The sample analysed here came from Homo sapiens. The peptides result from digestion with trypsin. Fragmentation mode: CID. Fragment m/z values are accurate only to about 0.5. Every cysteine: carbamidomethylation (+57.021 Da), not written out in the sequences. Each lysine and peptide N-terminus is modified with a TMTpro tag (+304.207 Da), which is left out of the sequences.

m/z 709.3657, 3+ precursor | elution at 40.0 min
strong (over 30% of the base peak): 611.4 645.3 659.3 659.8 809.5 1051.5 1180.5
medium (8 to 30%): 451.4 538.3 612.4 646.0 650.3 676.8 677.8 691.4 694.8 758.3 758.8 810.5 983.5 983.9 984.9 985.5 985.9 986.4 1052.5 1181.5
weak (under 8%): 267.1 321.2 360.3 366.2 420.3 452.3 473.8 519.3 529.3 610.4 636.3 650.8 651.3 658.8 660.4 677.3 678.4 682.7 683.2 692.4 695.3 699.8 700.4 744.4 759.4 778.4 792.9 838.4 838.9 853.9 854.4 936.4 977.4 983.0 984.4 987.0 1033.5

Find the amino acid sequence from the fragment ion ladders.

The neutral mass calculated from the precursor m/z 709.3657 and charge 3+ is 2125.075 Da.

We read the y series from the C-terminus, starting from water plus a proton (19.018):
y1 451.4: +432.4 = K(+304.21)
y2 611.4: +160.0 = C(+57.02)
y4 809.5: +198.1 = a gap that fits P + T, or V + V (order open)
Delta mass, final y ion to intact peptide (MH+): 1316.6 = a gap of unknown composition

b series, read from the N-terminus, beginning at a proton (1.007):
b1 420.3: +419.3 = D with the terminal +304.21
b2 519.3: +99.0 = V
b3 650.3: +131.0 = M
b4 778.4: +128.1 = Q
b6 936.4: +158.0 = a gap that fits A + S, or G + T (order open)
b7 1051.5: +115.1 = D
b8 1180.5: +129.0 = E

Joining the ladders at b 1180.5 and y 809.5: 137.1 = H

Combined: DVMQ(158.0 Da)DEH(198.1 Da)CK. These steps give only the mass of each gap.

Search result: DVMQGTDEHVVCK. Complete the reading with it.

- GT: calculated 158.069, observed 158.0
- VV: calculated 198.137, observed 198.1
The peptide's calculated mass is 2125.079 Da.

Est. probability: 0.99
Assignments: 420.3 [b1], 451.4 [y1], 452.3 [y1 iso1], 473.8 [y5 2+], 519.3 [b2], 538.3 [y6 2+], 611.4 [y2], 612.4 [y2 iso1], 650.3 [b3], 659.3 [b9 2+], 758.3 [b11 2+], 778.4 [b4], 809.5 [y4], 810.5 [y4 iso1], 838.4 [b12 2+], 853.9 [y12 2+], 936.4 [b6], 1033.5 [b7-H2O], 1051.5 [b7], 1052.5 [b7 iso1], 1180.5 [b8], 1181.5 [b8 iso1]